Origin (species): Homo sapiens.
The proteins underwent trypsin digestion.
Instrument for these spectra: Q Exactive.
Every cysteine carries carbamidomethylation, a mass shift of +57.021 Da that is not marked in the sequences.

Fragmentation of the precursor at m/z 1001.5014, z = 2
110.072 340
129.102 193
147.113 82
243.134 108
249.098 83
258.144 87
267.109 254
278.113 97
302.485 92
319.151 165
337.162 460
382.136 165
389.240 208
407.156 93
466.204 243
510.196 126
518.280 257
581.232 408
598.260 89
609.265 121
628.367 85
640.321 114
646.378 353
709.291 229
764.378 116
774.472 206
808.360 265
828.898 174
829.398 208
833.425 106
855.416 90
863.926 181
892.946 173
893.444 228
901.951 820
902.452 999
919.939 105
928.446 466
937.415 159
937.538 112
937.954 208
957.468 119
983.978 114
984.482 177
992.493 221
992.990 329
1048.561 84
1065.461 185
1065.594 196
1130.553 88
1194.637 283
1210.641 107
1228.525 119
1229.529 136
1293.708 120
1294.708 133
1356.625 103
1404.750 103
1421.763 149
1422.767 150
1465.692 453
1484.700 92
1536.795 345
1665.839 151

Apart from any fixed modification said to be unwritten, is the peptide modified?
No, none to report.

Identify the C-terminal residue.
The residue is lysine (K).

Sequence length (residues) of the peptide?
Number of residues: 16.

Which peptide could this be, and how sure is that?
- AQHEDQVEQYKKELEK | 99%

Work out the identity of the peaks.
902.452  y(14) 2+ iso1
901.951  y(14) 2+
928.446  b(15) 2+
337.162  b(3)
581.232  b(5)
646.378  y(5)
1536.795  y(12)
110.072  imm(H)
992.990  precursor-NH3 2+
1194.637  y(9)
808.360  b(7)
518.280  y(4)
267.109  internal HE
466.204  b(4)
709.291  b(6)
893.444  y(14)-NH3 2+
992.493  precursor-H2O 2+
389.240  y(3)
774.472  y(6)
1065.594  y(8)
129.102  y(1)-H2O
1065.461  b(9)
863.926  b(14) 2+
892.946  y(14)-H2O 2+
319.151  b(3)-H2O
382.136  internal HED
1665.839  y(13)
1422.767  y(11) iso1
1421.763  y(11)
1229.529  b(10) iso1
1294.708  y(10) iso1
510.196  internal QHED
1293.708  y(10)
957.468  y(15)-NH3 2+
1228.525  b(10)
937.538  y(7)
243.134  internal EL
833.425  y(13) 2+
919.939  b(15)-NH3 2+
1404.750  y(11)-NH3
1356.625  b(11)
855.416  b(14)-NH3 2+
258.144  y(2)-H2O
628.367  y(5)-H2O
1048.561  y(8)-NH3
249.098  internal HE-H2O
147.113  y(1)